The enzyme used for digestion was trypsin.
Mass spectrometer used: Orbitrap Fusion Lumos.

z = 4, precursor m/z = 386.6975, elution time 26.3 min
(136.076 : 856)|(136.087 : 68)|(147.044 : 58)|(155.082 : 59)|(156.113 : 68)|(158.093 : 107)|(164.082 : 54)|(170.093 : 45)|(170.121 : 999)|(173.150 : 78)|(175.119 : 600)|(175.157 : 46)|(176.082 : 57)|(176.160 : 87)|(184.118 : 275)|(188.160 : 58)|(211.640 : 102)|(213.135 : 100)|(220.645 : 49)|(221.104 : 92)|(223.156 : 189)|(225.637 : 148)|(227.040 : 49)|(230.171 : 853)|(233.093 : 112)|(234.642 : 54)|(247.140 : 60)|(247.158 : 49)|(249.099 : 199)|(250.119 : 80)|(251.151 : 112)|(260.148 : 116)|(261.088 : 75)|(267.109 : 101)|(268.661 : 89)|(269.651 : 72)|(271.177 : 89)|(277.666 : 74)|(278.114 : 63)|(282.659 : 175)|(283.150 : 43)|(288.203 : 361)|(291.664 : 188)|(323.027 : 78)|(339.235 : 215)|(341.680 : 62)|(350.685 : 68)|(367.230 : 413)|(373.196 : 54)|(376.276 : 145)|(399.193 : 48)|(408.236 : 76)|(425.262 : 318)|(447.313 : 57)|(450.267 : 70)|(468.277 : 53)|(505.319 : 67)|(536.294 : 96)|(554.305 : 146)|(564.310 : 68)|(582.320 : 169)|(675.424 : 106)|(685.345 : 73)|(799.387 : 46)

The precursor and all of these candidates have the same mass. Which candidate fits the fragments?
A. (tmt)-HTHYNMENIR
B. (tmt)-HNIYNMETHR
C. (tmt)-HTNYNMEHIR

Candidate C. Counting the matched b and y ions gives 6 for A, 3 for B and 14 for C.

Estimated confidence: very high
Peaks accounted for: 136.076 imm(Y), 230.171 cleaved tag, 175.119 y1, 367.230 b1, 288.203 y2, 425.262 y3, 184.118 b1^2+, 339.235 a1, 249.099 int(EH-H2O), 223.156 int(HI-CO), 291.664 b3^2+, 282.659 b3-H2O^2+, 582.320 b3, 225.637 b2-H2O^2+, 554.305 y4, 251.151 int(HI), 158.093 y1-NH3, 267.109 int(EH), 213.135 y3^2+, 536.294 y4-H2O, 271.177 y2-NH3, 250.119 int(NY-CO), 408.236 y3-NH3, 685.345 y5, 450.267 b2-H2O, 564.310 b3-H2O, 278.114 int(NY), 234.642 b2^2+, 373.196 b4^2+, 468.277 b2, 799.387 y6, 283.150 b3-NH3^2+